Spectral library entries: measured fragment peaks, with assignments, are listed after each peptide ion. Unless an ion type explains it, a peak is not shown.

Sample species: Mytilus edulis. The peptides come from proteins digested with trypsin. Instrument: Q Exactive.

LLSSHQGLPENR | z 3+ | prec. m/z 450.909
101.0708 : 10 [immonium Q];
110.0712 : 100 [immonium H];
112.0868 : 5 [immonium R-NH3];
158.0916 : 14 [y1-NH3];
175.1189 : 41 [y1];
199.1801 : 69 [a2];
225.0967 : 11 [SH internal];
227.1014 : 10 [PE internal];
227.1746 : 5 [b2];
258.1319 : 13 [y4^2];
266.1233 : 16 [HQ internal];
272.1338 : 13 [y2-NH3];
289.1608 : 43 [y2];
294.1179 : 13 [SSH-H2O internal];
312.1297 : 17 [SSH internal];
418.2019 : 15 [y3];
440.1879 : 13 [SSHQ internal];
475.7453 : 24 [y8^2];
498.2280 : 22 [y4-NH3];
515.2557 : 97 [y4];
562.7748 : 18 [y10^2];
628.3392 : 12 [y5];
685.3604 : 96 [y6];
723.3749 : 12 [b7];
795.4135 : 8 [y7-H2O];
796.3909 : 20 [y7-NH3];
813.4197 : 61 [y7]
Confidence in the match: near certain

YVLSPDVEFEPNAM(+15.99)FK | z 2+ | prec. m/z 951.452
136.0751 : 71 [immonium Y];
147.1124 : 5 [y1];
173.1276 : 6 [LS-CO internal];
185.0910 : 6 [SP internal];
201.1217 : 16 [LS internal];
213.0860 : 47 [PD internal];
227.1017 : 5 [EP internal];
229.1181 : 5 [VE internal];
235.1433 : 83 [a2];
263.1374 : 81 [b2];
300.1176 : 18 [SPD internal];
312.1529 : 26 [PDV internal];
376.2220 : 10 [b3];
399.1851 : 7 [SPDV internal];
430.1757 : 5 [PNAM(+15.99) internal];
448.2557 : 5 [y4-CH4SO];
463.2532 : 6 [b4];
626.2980 : 7 [y5];
659.3474 : 74 [y6-CH4SO];
717.3075 : 17 [PDVEFE internal];
720.3259 : 7 [y12^2];
723.3461 : 100 [y6];
788.3942 : 10 [y7-CH4SO];
852.3905 : 11 [y7];
999.4489 : 31 [y8];
1064.4951 : 9 [y9-CH4SO];
1128.4978 : 22 [y9];
1163.5674 : 18 [y10-CH4SO];
1227.5693 : 11 [y10];
1342.5883 : 17 [y11];
1439.6458 : 37 [y12];
1462.6761 : 22 [y13-CH4SO]
Confidence in the match: near certain

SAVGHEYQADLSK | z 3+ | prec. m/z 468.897
101.0712 : 9 [immonium Q];
102.0550 : 4 [immonium E];
110.0713 : 41 [immonium H];
129.1020 : 38 [y1-H2O];
130.0860 : 21 [y1-NH3];
131.0812 : 100 [a2];
136.0754 : 20 [immonium Y];
143.1172 : 7 [AV-CO internal];
147.1123 : 29 [y1];
159.0760 : 30 [b2];
167.0925 : 16 [GH-CO internal];
171.1124 : 3 [AV internal];
173.1281 : 6 [LS-CO internal];
195.0872 : 25 [GH internal];
201.1228 : 7 [LS internal];
216.1340 : 11 [y2-H2O];
234.1443 : 40 [y2];
249.0972 : 3 [HE-H2O internal];
267.1076 : 9 [HE internal];
292.1284 : 5 [YQ internal];
294.1552 : 20 [VGH internal];
324.1294 : 16 [GHE internal];
347.2281 : 21 [y3];
423.1970 : 12 [VGHE internal];
462.2545 : 11 [y4];
487.1931 : 3 [GHEY internal];
533.2916 : 18 [y5];
545.7619 : 12 [y9^2];
565.7598 : 5 [y10-NH3^2];
574.2719 : 10 [y10^2];
581.2655 : 4 [b6];
623.8068 : 10 [y11^2];
661.3463 : 6 [y6];
824.4128 : 22 [y7];
935.4460 : 4 [y8-H2O];
936.4410 : 4 [y8-H2O M+1];
953.4553 : 22 [y8]
Confidence in the match: near certain

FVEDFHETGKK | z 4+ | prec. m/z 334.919
102.0550 : 4 [immonium E];
110.0712 : 23 [immonium H];
120.0806 : 100 [immonium F];
129.1019 : 23 [y1-H2O];
130.0860 : 9 [y1-NH3];
147.1124 : 10 [y1];
186.1231 : 4 [GK internal];
219.1483 : 8 [a2];
267.1076 : 3 [HE internal];
275.2072 : 2 [y2];
285.1327 : 4 [FH internal];
332.2282 : 2 [y3];
341.1869 : 2 [y6-H2O^2];
350.1921 : 5 [y6^2];
358.1720 : 2 [b3-H2O];
400.1610 : 2 [DFH internal];
423.7261 : 4 [y7^2];
433.2755 : 3 [y4];
481.2401 : 3 [y8^2];
529.2026 : 2 [EDFH internal];
536.7537 : 2 [y9-H2O^2];
544.3074 : 2 [y5-H2O];
562.3187 : 4 [y5];
699.3754 : 3 [y6]
Confidence in the match: near certain

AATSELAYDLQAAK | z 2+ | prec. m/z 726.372
115.0866 : 23 [a2];
129.1022 : 24 [y1-H2O];
130.0861 : 9 [y1-NH3];
136.0756 : 19 [immonium Y];
143.0811 : 34 [b2];
147.1127 : 24 [y1];
218.1497 : 13 [y2];
226.1185 : 18 [b3-H2O];
244.1289 : 22 [b3];
289.1865 : 32 [y3];
313.1497 : 13 [b4-H2O];
330.1657 : 16 [SEL internal];
350.1341 : 20 [AYD internal];
357.1758 : 10 [DLQ internal];
400.2194 : 11 [y4-NH3];
417.2443 : 19 [y4];
428.2160 : 10 [DLQA internal];
442.1919 : 16 [b5-H2O];
463.2189 : 12 [LAYD internal];
530.3296 : 33 [y5];
555.2787 : 13 [b6-H2O];
645.3552 : 36 [y6];
808.4171 : 72 [y7];
879.4572 : 100 [y8];
992.5372 : 65 [y9];
1121.5869 : 19 [y10];
1208.6134 : 24 [y11]
Confidence in the match: near certain

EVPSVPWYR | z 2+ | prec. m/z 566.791
84.0444 : 12 [immonium E-H2O];
102.0549 : 11 [a1];
136.0753 : 9 [immonium Y];
157.0964 : 10 [PS-CO internal];
158.0914 : 4 [y1-NH3];
159.0907 : 5 [immonium W];
167.0809 : 30 [PS-H2O internal];
175.1182 : 16 [y1];
185.0913 : 28 [PS internal];
201.1227 : 47 [a2];
229.1172 : 6 [b2];
311.1594 : 7 [y4^2];
326.1703 : 7 [b3];
452.7356 : 8 [y7^2];
604.2844 : 10 [y4-NH3];
621.3116 : 100 [y4];
720.3773 : 14 [y5];
807.4111 : 32 [y6];
904.4642 : 54 [y7]
Confidence in the match: near certain